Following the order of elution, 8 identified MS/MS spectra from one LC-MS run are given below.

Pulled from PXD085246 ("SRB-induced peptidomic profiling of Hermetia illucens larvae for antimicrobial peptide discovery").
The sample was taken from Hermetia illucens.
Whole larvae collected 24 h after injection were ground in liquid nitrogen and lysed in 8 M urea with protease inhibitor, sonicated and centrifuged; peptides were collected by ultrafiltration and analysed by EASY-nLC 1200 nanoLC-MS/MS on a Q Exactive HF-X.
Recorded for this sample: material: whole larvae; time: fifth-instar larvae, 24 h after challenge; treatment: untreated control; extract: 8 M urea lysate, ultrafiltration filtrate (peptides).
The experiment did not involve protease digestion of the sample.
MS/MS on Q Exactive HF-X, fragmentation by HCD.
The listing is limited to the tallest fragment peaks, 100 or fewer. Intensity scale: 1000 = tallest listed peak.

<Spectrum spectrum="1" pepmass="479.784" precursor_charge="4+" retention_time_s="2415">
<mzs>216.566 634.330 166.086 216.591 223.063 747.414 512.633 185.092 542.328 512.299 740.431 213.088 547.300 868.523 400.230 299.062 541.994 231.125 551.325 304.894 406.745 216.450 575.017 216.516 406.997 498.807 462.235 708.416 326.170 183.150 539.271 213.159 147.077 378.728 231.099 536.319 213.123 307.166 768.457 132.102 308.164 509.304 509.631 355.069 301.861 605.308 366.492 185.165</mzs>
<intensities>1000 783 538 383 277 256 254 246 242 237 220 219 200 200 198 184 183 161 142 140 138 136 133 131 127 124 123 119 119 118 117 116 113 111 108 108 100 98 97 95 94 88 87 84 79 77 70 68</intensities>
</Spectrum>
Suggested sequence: LVRELEKKFSGKHVVF
Assignment confidence: very likely, 90%
Order not fixed by the main ion series: L1-V2, R3-E6, F9-K12, H13-V14
Interpreted peaks:
166.09  y1
185.17  a2
213.16  b2
498.81  b8(2+)
551.33  b14(3+)
708.42  b12(2+)
740.43  b6
868.52  b7

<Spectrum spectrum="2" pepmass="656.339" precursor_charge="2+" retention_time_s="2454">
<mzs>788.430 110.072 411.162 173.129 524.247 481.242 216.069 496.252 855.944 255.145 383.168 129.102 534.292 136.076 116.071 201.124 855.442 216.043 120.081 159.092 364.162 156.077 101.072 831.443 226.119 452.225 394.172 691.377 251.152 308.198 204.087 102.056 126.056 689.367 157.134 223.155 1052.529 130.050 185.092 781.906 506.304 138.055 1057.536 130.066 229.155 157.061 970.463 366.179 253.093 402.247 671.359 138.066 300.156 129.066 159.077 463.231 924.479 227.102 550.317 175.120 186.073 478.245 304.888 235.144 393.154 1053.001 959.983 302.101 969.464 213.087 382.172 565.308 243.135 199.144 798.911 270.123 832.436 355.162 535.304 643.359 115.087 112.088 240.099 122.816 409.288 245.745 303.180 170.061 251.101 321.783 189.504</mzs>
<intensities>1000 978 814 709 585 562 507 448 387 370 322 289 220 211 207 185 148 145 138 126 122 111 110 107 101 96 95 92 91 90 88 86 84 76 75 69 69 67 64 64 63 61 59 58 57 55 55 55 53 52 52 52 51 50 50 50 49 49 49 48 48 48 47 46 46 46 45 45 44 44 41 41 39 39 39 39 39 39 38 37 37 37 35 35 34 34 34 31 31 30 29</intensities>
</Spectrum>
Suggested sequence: TGDHIPPIPEHV
Assignment confidence: near certain, 99%
Order not fixed by the main ion series: T1-G2, D3-H4, P7-I8, P9-E10, H11-V12
Interpreted peaks:
102.06  imm E
110.07  imm H
159.08  b2
255.15  y2
308.20  internal IPP
364.16  internal PEH
366.18  y3-H2O
383.17  a4
393.15  b4-H2O
411.16  b4
463.23  y4-H2O
481.24  y4
496.25  a5
524.25  b5
534.29  internal PPIPE
691.38  y6
788.43  y7
831.44  b8
1057.54  b10

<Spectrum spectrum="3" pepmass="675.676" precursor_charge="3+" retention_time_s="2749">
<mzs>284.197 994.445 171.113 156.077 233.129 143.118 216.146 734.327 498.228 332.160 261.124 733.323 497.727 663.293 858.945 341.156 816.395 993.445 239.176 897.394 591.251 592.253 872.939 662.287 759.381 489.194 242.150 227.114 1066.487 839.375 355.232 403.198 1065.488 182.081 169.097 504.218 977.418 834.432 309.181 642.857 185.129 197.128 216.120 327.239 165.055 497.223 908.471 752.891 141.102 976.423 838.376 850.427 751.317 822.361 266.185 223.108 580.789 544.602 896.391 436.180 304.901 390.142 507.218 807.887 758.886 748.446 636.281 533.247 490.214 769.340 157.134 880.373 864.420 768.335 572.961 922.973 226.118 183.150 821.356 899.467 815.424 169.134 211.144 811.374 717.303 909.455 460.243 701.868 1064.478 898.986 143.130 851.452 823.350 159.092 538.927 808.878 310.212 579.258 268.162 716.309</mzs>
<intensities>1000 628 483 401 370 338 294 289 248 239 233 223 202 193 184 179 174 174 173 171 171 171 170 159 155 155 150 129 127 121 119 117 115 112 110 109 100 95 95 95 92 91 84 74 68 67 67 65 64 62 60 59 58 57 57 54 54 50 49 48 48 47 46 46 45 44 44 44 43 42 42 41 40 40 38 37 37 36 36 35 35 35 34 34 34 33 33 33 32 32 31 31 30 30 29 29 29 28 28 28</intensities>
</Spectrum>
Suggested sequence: DNKYGLGGRDRGIDNLVY
Assignment confidence: very likely, 90%
Order not fixed by the main ion series: D1-K3, G5-G8, R9-I13
Interpreted peaks:
182.08  y1
261.12  b4(2+)
403.20  b8(2+)
504.22  b4-NH3
701.87  b13(2+)
752.89  y14(2+)
759.38  b14(2+)
807.89  b15-NH3(2+)
816.40  b15(2+)
834.43  y15(2+)
864.42  b16-NH3(2+)
872.94  b16(2+)
Likely interfering peptide: GIIAPYAASYNAH, 2+, precursor 674.34. Ions: y1 156.08, b2 171.11, y2 227.11, b3 284.20, y3 341.16, b4 355.23, y5 591.25, y8 896.39, y9 993.45, y10 1064.48

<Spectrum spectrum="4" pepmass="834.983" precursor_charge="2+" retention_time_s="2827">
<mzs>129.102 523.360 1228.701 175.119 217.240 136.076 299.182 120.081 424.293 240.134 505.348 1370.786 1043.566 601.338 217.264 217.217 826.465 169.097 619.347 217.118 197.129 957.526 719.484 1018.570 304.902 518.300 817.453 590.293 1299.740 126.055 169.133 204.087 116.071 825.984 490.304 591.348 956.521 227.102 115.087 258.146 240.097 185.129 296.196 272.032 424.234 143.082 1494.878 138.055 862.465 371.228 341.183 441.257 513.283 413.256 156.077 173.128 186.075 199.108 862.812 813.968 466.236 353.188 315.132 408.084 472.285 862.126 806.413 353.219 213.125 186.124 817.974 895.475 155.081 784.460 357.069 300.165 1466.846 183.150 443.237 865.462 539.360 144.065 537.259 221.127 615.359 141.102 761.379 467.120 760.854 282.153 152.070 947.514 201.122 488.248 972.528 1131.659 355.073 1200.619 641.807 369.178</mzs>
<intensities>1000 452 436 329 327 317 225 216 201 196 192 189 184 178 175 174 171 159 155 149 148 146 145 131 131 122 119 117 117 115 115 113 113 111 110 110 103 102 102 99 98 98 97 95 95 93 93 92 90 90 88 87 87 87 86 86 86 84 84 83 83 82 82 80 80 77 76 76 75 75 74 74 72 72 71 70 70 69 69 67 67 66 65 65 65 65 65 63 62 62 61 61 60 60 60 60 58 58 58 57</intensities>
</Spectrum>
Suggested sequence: AARAAPLAYSAPVLAAR
Assignment confidence: near certain, 99%
Order not fixed by the main ion series: P12-A16
Interpreted peaks:
115.09  a2
136.08  imm Y
143.08  b2
175.12  y1
240.13  internal AAP
282.15  b3-NH3
299.18  b3
300.17  y3-NH3
353.19  b4-NH3
353.22  internal AAPL
413.26  y4-NH3
424.23  b5-NH3
441.26  b5
513.28  b11-H2O(2+)
784.46  y8
825.98  precursor-H2O(2+)
826.47  precursor-NH3(2+)
947.51  y9
972.53  b10
1018.57  y10
1043.57  b11
1131.66  y11
1228.70  y12
1299.74  y13
1370.79  y14

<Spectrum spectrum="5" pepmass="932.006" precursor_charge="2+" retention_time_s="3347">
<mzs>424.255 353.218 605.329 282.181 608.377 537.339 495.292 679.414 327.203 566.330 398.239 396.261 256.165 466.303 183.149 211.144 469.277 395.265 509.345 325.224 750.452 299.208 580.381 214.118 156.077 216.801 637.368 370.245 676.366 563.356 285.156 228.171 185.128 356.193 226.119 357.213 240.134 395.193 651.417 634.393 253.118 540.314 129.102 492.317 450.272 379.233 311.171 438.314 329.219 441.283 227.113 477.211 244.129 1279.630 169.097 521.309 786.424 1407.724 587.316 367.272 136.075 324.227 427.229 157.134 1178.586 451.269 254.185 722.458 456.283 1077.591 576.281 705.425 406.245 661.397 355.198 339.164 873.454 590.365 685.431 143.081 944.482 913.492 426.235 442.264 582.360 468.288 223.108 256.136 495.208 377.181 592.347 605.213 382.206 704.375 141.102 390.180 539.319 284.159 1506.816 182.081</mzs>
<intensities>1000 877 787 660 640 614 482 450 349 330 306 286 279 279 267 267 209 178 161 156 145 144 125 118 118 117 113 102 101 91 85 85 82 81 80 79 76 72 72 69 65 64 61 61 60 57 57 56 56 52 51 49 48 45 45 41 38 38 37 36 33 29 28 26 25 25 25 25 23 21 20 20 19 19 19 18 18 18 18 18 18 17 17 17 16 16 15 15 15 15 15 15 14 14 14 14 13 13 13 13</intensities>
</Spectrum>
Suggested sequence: ATAIVKTSFASPIVSYAH
Assignment confidence: very likely, 90%
Order not fixed by the main ion series: A1-A3, S8-F9, P12-I13
Interpreted peaks:
136.08  imm Y
156.08  y1
226.12  b3-H2O
227.11  y2
244.13  b3
329.22  a4
357.21  b4
390.18  y3
451.27  b9-H2O(2+)
456.28  b5
477.21  y4
576.28  y5
685.43  b7
704.38  y13(2+)
786.42  y7
873.45  y8
944.48  y9
1077.59  b11
1178.59  y11
1279.63  y12
1407.72  y13
1506.82  y14

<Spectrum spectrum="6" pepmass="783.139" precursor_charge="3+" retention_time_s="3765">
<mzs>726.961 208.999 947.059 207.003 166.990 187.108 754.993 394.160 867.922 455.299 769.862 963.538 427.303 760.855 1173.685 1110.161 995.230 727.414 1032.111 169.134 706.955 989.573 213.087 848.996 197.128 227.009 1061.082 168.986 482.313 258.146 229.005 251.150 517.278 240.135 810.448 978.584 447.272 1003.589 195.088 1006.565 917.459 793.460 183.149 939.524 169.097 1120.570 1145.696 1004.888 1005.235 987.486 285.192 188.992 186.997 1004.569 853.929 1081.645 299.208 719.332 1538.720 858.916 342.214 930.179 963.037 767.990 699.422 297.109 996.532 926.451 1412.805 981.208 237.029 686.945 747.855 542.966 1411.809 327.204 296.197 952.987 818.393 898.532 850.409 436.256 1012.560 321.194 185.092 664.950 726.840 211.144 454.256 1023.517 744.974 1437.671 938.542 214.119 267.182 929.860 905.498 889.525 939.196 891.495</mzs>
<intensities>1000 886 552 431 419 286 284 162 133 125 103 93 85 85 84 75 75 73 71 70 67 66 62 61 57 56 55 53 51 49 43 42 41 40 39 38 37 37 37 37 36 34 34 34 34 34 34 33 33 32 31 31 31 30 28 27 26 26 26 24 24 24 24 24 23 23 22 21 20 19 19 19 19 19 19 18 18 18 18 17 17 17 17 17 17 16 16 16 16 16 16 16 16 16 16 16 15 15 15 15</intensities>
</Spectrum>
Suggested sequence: KGVGIPVPVQRNIPVPVDRPIP
Assignment confidence: very likely, 90%
Order not fixed by the main ion series: P8-I13, P14-V15, P16-D18, R19-P22
Interpreted peaks:
169.10  b2-NH3
211.14  y2-H2O
267.18  b3-H2O
285.19  b3
342.21  b4
427.30  a5
455.30  b5
482.31  y4
793.46  y7
849.00  y15(2+)
889.53  y16-H2O(2+)
898.53  y16(2+)
938.54  y17-NH3(2+)
947.06  y17(2+)
989.57  y9
1032.11  y19(2+)
1081.65  y20(2+)
1110.16  y21(2+)

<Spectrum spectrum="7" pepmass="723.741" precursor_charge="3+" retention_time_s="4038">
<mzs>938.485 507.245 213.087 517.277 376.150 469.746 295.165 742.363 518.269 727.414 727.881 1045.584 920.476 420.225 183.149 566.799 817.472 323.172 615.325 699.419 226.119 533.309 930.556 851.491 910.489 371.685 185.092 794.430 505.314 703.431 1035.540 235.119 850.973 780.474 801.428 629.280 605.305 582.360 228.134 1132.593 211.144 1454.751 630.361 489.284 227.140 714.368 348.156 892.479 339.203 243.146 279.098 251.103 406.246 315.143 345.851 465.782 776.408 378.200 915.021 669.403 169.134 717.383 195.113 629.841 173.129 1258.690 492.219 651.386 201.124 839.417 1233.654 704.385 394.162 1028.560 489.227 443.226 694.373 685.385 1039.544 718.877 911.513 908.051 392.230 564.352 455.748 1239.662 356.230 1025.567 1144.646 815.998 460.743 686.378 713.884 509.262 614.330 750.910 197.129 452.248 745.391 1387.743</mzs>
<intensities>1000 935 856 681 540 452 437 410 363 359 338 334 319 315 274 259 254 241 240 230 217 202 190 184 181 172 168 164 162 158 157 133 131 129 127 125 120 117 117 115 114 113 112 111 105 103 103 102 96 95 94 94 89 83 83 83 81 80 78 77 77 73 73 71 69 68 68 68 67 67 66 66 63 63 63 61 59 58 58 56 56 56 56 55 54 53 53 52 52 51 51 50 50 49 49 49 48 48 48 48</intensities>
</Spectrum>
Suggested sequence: (ac)-ALNKLSIENVDLNGKRVLM
Assignment confidence: near certain, 99%
Order not fixed by the main ion series: A1-L2, G14-M19
Interpreted peaks:
227.14  b2
323.17  b3-H2O
452.25  b4-NH3
465.78  y8(2+)
564.35  b5-H2O
582.36  b5
651.39  b6-H2O
669.40  b6
694.37  y12(2+)
703.43  y6
750.91  y13(2+)
794.43  y14(2+)
817.47  y7
850.97  y15(2+)
911.51  b8
915.02  y16(2+)
930.56  y8
1025.57  b9
1028.56  y9-NH3
1045.58  y9
1144.65  y10
1239.66  b11
1258.69  y11
1387.74  y12
Likely interfering peptide: HPEGAHLPVPPPPQPIPDYI, 3+, precursor 724.38. Ions: b2 235.12, y2 295.17, b5 492.22, y4 507.25, b6 629.28, y6 717.38, b7 742.36, b8 839.42, b9 938.49, b10 1035.54, y9 1039.54, b11 1132.59, y11 1233.65, b14 1454.75

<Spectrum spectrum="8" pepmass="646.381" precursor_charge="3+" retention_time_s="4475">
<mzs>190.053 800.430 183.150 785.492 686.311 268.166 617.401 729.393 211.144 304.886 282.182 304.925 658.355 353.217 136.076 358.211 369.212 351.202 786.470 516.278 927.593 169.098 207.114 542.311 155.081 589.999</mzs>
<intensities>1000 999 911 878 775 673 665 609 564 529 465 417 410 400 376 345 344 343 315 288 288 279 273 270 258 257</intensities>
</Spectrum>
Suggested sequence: APLAAAYAAPIAAPAPFLLK
Assignment confidence: very likely, 90%
Order not fixed by the main ion series: A1-P2, A5-Y7, P10-A13, P14-A15, P16-K20
Interpreted peaks:
136.08  imm Y
169.10  b2
282.18  b3
353.22  b4
358.21  internal PFL
617.40  y5
658.36  b7
729.39  b8
785.49  y7
800.43  b9